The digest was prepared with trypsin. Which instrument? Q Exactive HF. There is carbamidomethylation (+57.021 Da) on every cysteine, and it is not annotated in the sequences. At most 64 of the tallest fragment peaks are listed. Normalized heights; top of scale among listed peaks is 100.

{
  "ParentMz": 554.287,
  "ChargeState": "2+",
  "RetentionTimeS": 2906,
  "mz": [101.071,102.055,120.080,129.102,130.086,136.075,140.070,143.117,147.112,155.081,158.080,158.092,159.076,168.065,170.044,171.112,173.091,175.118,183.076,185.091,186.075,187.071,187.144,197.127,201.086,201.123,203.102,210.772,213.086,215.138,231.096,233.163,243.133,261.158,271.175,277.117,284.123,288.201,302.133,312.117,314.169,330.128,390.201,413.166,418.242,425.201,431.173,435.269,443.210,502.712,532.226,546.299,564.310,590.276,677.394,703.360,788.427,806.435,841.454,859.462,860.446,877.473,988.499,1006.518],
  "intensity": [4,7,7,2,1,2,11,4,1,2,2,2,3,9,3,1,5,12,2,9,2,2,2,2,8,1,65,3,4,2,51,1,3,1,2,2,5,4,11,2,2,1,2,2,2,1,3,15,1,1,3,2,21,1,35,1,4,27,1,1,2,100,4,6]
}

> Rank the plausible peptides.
{"TEAELEFLR": "very strong"}

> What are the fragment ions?
175.118,y1
288.201,y2
435.269,y3
564.310,y4
677.394,y5
806.435,y6
877.473,y7
1006.518,y8
231.096,b2
302.133,b3
431.173,b4
158.092,y1-NH3
271.175,y2-NH3
418.242,y3-NH3
546.299,y4-H2O
788.427,y6-H2O
859.462,y7-H2O
860.446,y7-NH3
988.499,y8-H2O
213.086,b2-H2O
284.123,b3-H2O
413.166,b4-H2O
203.102,a2
173.091,internal EA-CO
183.076,internal EA-H2O
201.086,internal EA
215.138,internal EL-CO
233.163,internal FL-CO
243.133,internal EL
261.158,internal FL
277.117,internal EF
312.117,internal EAE-H2O
314.169,internal AEL
330.128,internal EAE
390.201,internal LEF
443.210,internal EAEL
102.055,immonium E
120.080,immonium F